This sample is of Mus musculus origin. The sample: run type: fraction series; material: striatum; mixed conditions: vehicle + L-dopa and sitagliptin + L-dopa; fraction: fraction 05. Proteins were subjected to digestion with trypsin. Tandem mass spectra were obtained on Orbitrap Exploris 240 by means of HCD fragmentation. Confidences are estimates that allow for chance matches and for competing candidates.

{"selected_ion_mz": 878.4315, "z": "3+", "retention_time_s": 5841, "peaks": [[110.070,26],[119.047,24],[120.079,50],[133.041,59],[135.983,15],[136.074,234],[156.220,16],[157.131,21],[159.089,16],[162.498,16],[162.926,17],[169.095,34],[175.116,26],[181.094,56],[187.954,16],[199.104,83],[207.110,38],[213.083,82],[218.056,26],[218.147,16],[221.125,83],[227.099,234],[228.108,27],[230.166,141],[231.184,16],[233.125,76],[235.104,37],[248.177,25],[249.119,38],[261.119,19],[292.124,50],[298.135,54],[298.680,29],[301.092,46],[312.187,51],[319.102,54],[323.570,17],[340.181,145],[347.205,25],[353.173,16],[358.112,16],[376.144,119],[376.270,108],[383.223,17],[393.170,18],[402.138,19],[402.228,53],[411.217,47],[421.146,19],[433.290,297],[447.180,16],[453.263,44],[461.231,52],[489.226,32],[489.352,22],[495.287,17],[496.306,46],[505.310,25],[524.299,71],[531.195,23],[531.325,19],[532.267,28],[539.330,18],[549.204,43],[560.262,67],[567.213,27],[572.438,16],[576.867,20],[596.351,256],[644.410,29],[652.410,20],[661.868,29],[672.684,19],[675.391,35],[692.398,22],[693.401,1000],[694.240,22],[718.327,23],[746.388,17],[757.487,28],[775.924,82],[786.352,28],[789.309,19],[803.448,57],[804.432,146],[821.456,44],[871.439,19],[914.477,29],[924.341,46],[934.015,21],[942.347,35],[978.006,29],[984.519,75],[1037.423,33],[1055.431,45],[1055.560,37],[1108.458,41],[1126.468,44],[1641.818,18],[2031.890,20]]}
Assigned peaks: y(1) at 376.270; y(2) at 433.290; y(3) at 596.351; y(3)++ at 298.680; y(4) at 693.401; y(4)++ at 347.205; y(5) at 821.456; y(6) at 984.519; y(7) at 1055.560; b(2) at 249.119; b(5) at 567.213; b(8) at 942.347; b(9) at 1055.431; b(10) at 1126.468; y(4)-H2O at 675.391; y(5)-NH3 at 804.432; b(5)-H2O at 549.204; b(8)-H2O at 924.341; b(9)-H2O at 1037.423; b(10)-H2O at 1108.458; a(2) at 221.125; AP internal at 169.095; TP-H2O internal at 181.094; TP internal at 199.104; AY-CO internal at 207.110; PD internal at 213.083; C(+57.02)G internal at 218.056; PE internal at 227.099; PY-CO internal at 233.125; AY internal at 235.104; PY internal at 261.119; YQ internal at 292.124; APE internal at 298.135; C(+57.02)GT-H2O internal at 301.092; C(+57.02)GT internal at 319.102; PEI internal at 340.181; PDY internal at 376.144; IAPE internal at 411.217; PEII internal at 453.263; PDYI internal at 489.226; PEIIA internal at 524.299; PDYIA internal at 560.262; F immonium at 120.079; C(cam) immonium at 133.041; Y immonium at 136.074; whole tag at 230.166
Sequences that fit:
  TFC(+57.02)GTPDYIAPEIIAYQPYGK(+229.16): 99%
Molecular formula: C120[13C]4H182N25[15N]O35S | Matched intensity: 77% | Cleavages seen: 12 of 20 | Neutral mass: 2632.273 Da